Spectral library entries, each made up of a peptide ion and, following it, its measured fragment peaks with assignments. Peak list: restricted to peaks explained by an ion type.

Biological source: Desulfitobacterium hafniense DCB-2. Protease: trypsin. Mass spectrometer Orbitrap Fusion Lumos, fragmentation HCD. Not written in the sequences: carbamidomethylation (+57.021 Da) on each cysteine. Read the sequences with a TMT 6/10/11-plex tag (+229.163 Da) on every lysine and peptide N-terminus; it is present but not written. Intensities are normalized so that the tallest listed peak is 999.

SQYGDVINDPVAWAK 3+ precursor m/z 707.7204
1) MZ 136.0763 I 35 label immonium Y
2) MZ 159.0924 I 82 label immonium W
3) MZ 169.1343 I 183 label PV-CO internal
4) MZ 185.0929 I 18 label DP-CO internal
5) MZ 197.1293 I 96 label PV internal
6) MZ 202.0831 I 12 label ND-CO internal
7) MZ 213.0879 I 19 label DP internal
8) MZ 228.1353 I 19 label IN internal
9) MZ 230.0782 I 39 label ND internal
10) MZ 230.1299 I 22 label AW-CO internal
11) MZ 230.1712 I 146 label tag ion
12) MZ 258.1249 I 24 label AW internal
13) MZ 268.1668 I 72 label PVA internal
14) MZ 289.2088 I 11 label a1
15) MZ 308.6881 I 24 label y3-NH3²⁺
16) MZ 312.1569 I 21 label DPV internal
17) MZ 317.2038 I 44 label b1
18) MZ 327.1315 I 30 label NDP internal
19) MZ 336.1206 I 19 label YGD internal
20) MZ 343.1628 I 45 label IND internal
21) MZ 376.2779 I 281 label y1
22) MZ 383.1944 I 13 label DPVA internal
23) MZ 417.2682 I 22 label a2
24) MZ 427.2531 I 13 label b2-H2O
25) MZ 445.2634 I 137 label b2
26) MZ 447.3154 I 448 label y2
27) MZ 580.3325 I 36 label a3
28) MZ 608.3273 I 80 label b3
29) MZ 616.3687 I 11 label y3-NH3
30) MZ 633.3954 I 380 label y3
31) MZ 665.3489 I 56 label b4
32) MZ 704.4327 I 376 label y4
33) MZ 762.3655 I 11 label b5-H2O
34) MZ 780.3759 I 999 label b5
35) MZ 803.5016 I 64 label y5
36) MZ 851.4497 I 56 label a6
37) MZ 879.4449 I 522 label b6
38) MZ 900.5544 I 146 label y6
39) MZ 964.5344 I 22 label a7
40) MZ 992.5291 I 147 label b7
41) MZ 1015.5820 I 17 label y7
42) MZ 1106.5730 I 78 label b8
43) MZ 1129.6244 I 18 label y8
44) MZ 1203.5875 I 16 label b9-H2O
45) MZ 1204.5751 I 57 label b9-NH3
46) MZ 1221.5989 I 282 label b9
Est. probability: 0.99

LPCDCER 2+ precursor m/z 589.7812
1) MZ 112.0873 I 39 label immonium R-NH3
2) MZ 133.0434 I 85 label immonium C(cam)
3) MZ 158.0929 I 83 label y1-NH3
4) MZ 175.1195 I 373 label y1
5) MZ 230.0965 I 57 label PC-CO internal
6) MZ 230.1709 I 999 label tag ion
7) MZ 258.0915 I 88 label PC internal
8) MZ 262.0866 I 38 label CE-CO internal
9) MZ 276.0657 I 60 label CD internal
10) MZ 287.1359 I 29 label y2-NH3
11) MZ 290.0814 I 42 label CE internal
12) MZ 304.1625 I 42 label y2
13) MZ 315.2606 I 353 label a1
14) MZ 343.2556 I 486 label b1
15) MZ 373.1189 I 173 label PCD internal
16) MZ 418.6564 I 31 label y6²⁺
17) MZ 436.0966 I 35 label CDC internal
18) MZ 447.1673 I 53 label y3-NH3
19) MZ 464.1936 I 511 label y3
20) MZ 533.1497 I 65 label PCDC internal
21) MZ 562.1939 I 33 label y4-NH3
22) MZ 579.2206 I 57 label y4
23) MZ 600.3404 I 68 label b3
24) MZ 662.1928 I 68 label PCDCE internal
25) MZ 715.3667 I 298 label b4
26) MZ 722.2247 I 33 label y5-NH3
27) MZ 739.2514 I 81 label y5
28) MZ 819.2777 I 181 label y6-NH3
29) MZ 836.3041 I 844 label y6
30) MZ 847.4030 I 27 label a5
31) MZ 875.3967 I 54 label b5
32) MZ 976.4452 I 39 label a6
33) MZ 1004.4360 I 25 label b6
Est. probability: 0.99

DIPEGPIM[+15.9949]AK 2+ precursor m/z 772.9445
1) MZ 155.0819 I 27 label GP internal
2) MZ 183.1496 I 36 label IP-CO internal
3) MZ 199.1082 I 26 label PE-CO internal
4) MZ 211.1445 I 14 label IP internal
5) MZ 227.1032 I 41 label PE internal
6) MZ 230.1708 I 307 label tag ion
7) MZ 284.1250 I 58 label PEG internal
8) MZ 317.2035 I 24 label a1
9) MZ 345.1984 I 999 label b1
10) MZ 376.2772 I 142 label y1
11) MZ 430.2880 I 313 label a2
12) MZ 447.3147 I 146 label y2
13) MZ 458.2831 I 335 label b2
14) MZ 494.2627 I 26 label PEGPI internal
15) MZ 530.3521 I 233 label y3-CH4SO
16) MZ 555.3362 I 43 label b3
17) MZ 594.3505 I 25 label y3
18) MZ 643.4370 I 22 label y4-CH4SO
19) MZ 656.3857 I 75 label a4
20) MZ 684.3794 I 108 label b4
21) MZ 740.4894 I 110 label y5-CH4SO
22) MZ 740.9451 I 152 label precursor-CH4SO²⁺
23) MZ 741.4006 I 113 label b5
24) MZ 797.5112 I 201 label y6-CH4SO
25) MZ 838.4540 I 24 label b6
26) MZ 861.5093 I 20 label y6
27) MZ 923.5432 I 120 label a7
28) MZ 926.5536 I 50 label y7-CH4SO
29) MZ 951.5378 I 39 label b7
30) MZ 1023.6069 I 337 label y8-CH4SO
31) MZ 1034.5752 I 27 label b8-CH4SO
32) MZ 1087.6061 I 29 label y8
33) MZ 1105.6121 I 16 label b9-CH4SO
34) MZ 1136.6904 I 41 label y9-CH4SO
Est. probability: 0.99

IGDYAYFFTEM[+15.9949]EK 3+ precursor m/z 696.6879
1) MZ 120.0811 I 999 label immonium F
2) MZ 136.0760 I 586 label immonium Y
3) MZ 203.1031 I 50 label TE-CO internal
4) MZ 213.0875 I 38 label TE-H2O internal
5) MZ 221.1289 I 35 label FT-CO internal
6) MZ 230.1708 I 322 label tag ion
7) MZ 231.0982 I 29 label TE internal
8) MZ 231.1134 I 59 label FT-H2O internal
9) MZ 249.1240 I 34 label FT internal
10) MZ 259.0753 I 47 label EM[+15.9949]-H2O internal
11) MZ 267.1500 I 70 label FF-CO internal
12) MZ 277.0861 I 27 label EM[+15.9949] internal
13) MZ 283.1450 I 41 label YF-CO internal
14) MZ 295.1449 I 21 label FF internal
15) MZ 311.1401 I 20 label YF internal
16) MZ 315.2604 I 43 label a1
17) MZ 343.2555 I 79 label b1
18) MZ 376.2772 I 403 label y1
19) MZ 400.2776 I 32 label b2
20) MZ 487.3096 I 138 label a3
21) MZ 505.3202 I 364 label y2
22) MZ 515.3047 I 579 label b3
23) MZ 588.3574 I 316 label y3-CH4SO
24) MZ 650.3732 I 54 label a4
25) MZ 652.3560 I 122 label y3
26) MZ 678.3683 I 463 label b4
27) MZ 717.4006 I 207 label y4-CH4SO
28) MZ 721.4106 I 186 label a5
29) MZ 749.4053 I 977 label b5
30) MZ 763.3879 I 18 label y4-H2O
31) MZ 781.3987 I 79 label y4
32) MZ 818.4483 I 228 label y5-CH4SO
33) MZ 882.4462 I 78 label y5
34) MZ 884.4738 I 272 label a6
35) MZ 912.4691 I 805 label b6
36) MZ 965.5168 I 125 label y6-CH4SO
37) MZ 1029.5135 I 26 label y6
38) MZ 1031.5417 I 113 label a7
39) MZ 1059.5376 I 233 label b7
40) MZ 1112.5840 I 29 label y7-CH4SO
41) MZ 1178.6096 I 19 label a8
42) MZ 1206.6079 I 23 label b8
Est. probability: 0.99

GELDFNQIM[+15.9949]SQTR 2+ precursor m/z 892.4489
1) MZ 101.0714 I 72 label immonium Q
2) MZ 120.0812 I 230 label immonium F
3) MZ 158.0930 I 183 label y1-NH3
4) MZ 175.1195 I 425 label y1
5) MZ 230.1710 I 554 label tag ion
6) MZ 259.1410 I 269 label y2-NH3
7) MZ 259.1971 I 93 label a1
8) MZ 276.1676 I 92 label y2
9) MZ 287.1928 I 212 label b1
10) MZ 387.2010 I 74 label y3-NH3
11) MZ 388.2410 I 398 label a2
12) MZ 390.1795 I 97 label FNQ internal
13) MZ 404.2271 I 180 label y3
14) MZ 416.2362 I 731 label b2
15) MZ 474.2330 I 77 label y4-NH3
16) MZ 491.2589 I 135 label y4
17) MZ 501.3258 I 166 label a3
18) MZ 529.3213 I 205 label b3
19) MZ 644.3477 I 999 label b4
20) MZ 763.4224 I 109 label a5
21) MZ 791.4168 I 198 label b5
22) MZ 860.4471 I 168 label precursor-CH4SO²⁺
23) MZ 877.4650 I 88 label a6
24) MZ 878.4709 I 94 label a6 13C
25) MZ 905.4594 I 278 label b6
26) MZ 906.4633 I 317 label b6 13C
27) MZ 1005.5232 I 142 label a7
28) MZ 1006.5283 I 158 label a7 13C
29) MZ 1033.5195 I 353 label b7
30) MZ 1076.5508 I 465 label y9-CH4SO
31) MZ 1077.5547 I 532 label y9-CH4SO 13C
Est. probability: 0.99